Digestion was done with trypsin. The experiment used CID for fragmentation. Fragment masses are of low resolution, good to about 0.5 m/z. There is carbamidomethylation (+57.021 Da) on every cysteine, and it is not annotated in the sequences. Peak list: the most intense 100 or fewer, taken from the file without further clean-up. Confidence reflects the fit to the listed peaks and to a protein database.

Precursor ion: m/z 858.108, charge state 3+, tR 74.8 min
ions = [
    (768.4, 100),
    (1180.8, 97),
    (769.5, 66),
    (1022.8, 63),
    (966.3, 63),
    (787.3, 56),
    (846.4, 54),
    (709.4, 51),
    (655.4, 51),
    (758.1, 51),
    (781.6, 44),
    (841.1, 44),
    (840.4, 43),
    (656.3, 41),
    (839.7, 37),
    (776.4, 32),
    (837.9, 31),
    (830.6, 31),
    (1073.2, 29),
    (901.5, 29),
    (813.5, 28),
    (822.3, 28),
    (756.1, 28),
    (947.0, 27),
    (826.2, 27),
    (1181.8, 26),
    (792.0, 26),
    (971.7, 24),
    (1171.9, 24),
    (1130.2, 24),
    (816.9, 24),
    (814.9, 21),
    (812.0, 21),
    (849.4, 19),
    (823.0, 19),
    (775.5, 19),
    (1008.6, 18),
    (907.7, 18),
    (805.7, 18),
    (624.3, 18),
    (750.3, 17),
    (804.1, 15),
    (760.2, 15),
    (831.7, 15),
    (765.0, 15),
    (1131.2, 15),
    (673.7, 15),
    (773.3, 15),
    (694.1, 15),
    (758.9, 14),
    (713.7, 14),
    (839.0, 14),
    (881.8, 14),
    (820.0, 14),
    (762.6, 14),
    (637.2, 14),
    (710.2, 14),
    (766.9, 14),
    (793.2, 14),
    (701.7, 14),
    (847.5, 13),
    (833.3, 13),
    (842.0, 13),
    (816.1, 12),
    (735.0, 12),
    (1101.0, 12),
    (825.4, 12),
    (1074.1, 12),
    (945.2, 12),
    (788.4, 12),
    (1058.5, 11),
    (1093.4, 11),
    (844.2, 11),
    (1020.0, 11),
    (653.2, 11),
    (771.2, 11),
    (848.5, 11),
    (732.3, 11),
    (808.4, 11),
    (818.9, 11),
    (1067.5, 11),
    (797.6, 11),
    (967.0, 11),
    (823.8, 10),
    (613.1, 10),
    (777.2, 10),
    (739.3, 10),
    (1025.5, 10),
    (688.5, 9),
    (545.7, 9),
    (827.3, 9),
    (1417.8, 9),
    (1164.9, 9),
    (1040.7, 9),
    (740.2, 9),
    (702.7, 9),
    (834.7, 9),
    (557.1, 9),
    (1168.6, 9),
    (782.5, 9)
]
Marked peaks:
mz,ion
701.7,y13(2+)
758.1,y14(2+)
776.4,y8
825.4,b15(2+) or y23(3+)
901.5,y17(2+)
966.3,y18(2+)
1022.8,y19(2+)
1058.5,b10
1073.2,y20(2+)
1130.2,y21(2+)
1180.8,y22(2+)
Peptide call: VLTNTLETADLPHMLFYGPPGTGK [firm]
Modified residues: none
Calculated monoisotopic mass: 2571.3043 Da
Explained intensity: 19%
Residues the ladder does not order: V1-L2, T8-D10, P12-F16, Y17-K24